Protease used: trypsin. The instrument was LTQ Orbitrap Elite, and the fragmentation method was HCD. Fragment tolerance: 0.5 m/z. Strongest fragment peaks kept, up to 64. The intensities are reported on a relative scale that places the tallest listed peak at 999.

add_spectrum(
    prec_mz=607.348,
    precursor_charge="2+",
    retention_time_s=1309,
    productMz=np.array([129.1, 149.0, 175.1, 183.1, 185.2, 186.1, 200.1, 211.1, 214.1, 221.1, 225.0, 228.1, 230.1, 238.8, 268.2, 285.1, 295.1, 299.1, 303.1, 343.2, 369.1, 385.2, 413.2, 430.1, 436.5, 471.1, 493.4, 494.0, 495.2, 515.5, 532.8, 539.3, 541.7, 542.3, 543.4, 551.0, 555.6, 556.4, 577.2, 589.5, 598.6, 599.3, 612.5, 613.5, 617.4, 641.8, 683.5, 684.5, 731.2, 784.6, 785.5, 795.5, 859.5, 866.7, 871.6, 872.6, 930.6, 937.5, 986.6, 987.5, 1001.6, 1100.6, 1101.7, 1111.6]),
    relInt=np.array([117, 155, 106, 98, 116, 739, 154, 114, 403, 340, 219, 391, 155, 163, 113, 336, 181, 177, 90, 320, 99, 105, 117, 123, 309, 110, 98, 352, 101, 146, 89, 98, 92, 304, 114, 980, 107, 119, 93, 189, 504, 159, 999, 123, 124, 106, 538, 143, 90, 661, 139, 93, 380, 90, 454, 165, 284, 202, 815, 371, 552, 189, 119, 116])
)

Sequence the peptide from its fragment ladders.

The precursor's neutral mass is 1212.681 Da, given m/z 607.348 and charge 2+.

From the C-terminus, the y series, with water plus one proton (19.018) as its origin:
y1 175.1: +156.1 = R
y2 303.1: +128.0 = K/Q
y4 515.5: +212.4 = a mass that would fit D + P, or L/I + V
y5 612.5: +97.0 = P
y6 683.5: +71.0 = A
y7 784.6: +101.1 = T
y8 871.6: +87.0 = S
y9 986.6: +115.0 = D
y10 1100.6: +114.0 = N
Delta (MH+ - last y): 113.1 = L/I

From a start of one proton (1.007), the b ions read from the N-terminal end:
b2 228.1: +227.1 = a mass that would fit A + R, or K/Q + V, or L/I + N
b3 343.2: +115.1 = D
b4 430.1: +86.9 = S

What the steps support is LNDSTAP<212.4>(K/Q)R; they leave the rest open. L stands for leucine or isoleucine, which have the same mass.

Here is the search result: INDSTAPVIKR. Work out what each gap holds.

Gap 212.4 -> VI (212.152)
Its calculated mass is 1212.683 Da, and the precursor gives 1212.681.

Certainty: 0.99
Annotated peaks: {"175.1": "y1", "200.1": "a2", "211.1": "b2-NH3", "228.1": "b2", "303.1": "y2", "343.2": "b3", "413.2": "b4-NH3", "430.1": "b4", "436.5": "y8^2", "494.0": "y9^2", "515.5": "y4", "551.0": "y10^2", "598.6": "parent-H2O^2", "612.5": "y5", "613.5": "y5+i", "683.5": "y6", "684.5": "y6+i", "784.6": "y7", "785.5": "y7+i", "871.6": "y8", "872.6": "y8+i", "986.6": "y9", "987.5": "y9+i", "1100.6": "y10", "1101.7": "y10+i"}